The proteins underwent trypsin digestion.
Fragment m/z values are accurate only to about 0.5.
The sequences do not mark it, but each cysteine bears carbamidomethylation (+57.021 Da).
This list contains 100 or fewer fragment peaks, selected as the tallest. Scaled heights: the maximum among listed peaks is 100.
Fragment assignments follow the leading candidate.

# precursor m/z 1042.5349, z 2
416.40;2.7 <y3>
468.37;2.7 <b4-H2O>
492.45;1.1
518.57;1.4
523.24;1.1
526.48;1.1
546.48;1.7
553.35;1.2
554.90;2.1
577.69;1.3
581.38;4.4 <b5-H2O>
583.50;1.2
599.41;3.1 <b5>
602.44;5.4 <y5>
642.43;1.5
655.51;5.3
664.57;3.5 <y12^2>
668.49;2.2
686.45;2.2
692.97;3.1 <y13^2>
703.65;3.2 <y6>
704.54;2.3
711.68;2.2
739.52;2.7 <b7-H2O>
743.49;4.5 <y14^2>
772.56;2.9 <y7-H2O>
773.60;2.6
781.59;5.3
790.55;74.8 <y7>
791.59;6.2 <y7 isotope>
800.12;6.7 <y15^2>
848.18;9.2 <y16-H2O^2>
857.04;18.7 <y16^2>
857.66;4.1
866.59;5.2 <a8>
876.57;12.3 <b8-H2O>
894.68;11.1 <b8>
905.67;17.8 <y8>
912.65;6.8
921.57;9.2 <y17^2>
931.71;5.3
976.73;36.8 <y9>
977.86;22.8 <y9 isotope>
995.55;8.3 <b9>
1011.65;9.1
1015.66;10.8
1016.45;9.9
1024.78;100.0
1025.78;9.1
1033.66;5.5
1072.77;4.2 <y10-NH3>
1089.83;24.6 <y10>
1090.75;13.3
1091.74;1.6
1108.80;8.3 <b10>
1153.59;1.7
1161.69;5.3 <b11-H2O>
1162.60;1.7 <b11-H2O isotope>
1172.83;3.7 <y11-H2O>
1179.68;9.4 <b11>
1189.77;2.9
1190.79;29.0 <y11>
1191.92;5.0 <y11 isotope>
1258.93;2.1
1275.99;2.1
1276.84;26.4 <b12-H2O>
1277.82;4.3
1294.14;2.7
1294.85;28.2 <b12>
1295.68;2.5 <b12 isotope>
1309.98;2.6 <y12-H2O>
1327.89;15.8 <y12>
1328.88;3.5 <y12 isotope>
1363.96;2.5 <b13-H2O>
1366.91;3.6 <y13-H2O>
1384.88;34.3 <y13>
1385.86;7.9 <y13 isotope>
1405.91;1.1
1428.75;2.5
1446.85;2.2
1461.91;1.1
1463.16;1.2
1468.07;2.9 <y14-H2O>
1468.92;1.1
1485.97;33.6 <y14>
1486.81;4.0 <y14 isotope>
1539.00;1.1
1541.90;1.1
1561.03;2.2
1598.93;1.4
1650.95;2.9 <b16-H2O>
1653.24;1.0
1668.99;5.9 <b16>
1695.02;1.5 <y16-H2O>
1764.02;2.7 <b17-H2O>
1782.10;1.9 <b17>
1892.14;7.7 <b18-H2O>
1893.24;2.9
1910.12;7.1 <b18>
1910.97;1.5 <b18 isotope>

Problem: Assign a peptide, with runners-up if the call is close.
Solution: ELENITGHTIADSTGEIKR, very high, 99%

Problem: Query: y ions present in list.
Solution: y3, y5, y6, y7, y8, y9, y10, y11, y12, y13, y14, y15, y16 and y17.

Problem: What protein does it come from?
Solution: Uncharacterized protein (NWMN_0647, A0A0H3K6N5), residues 22 to 40.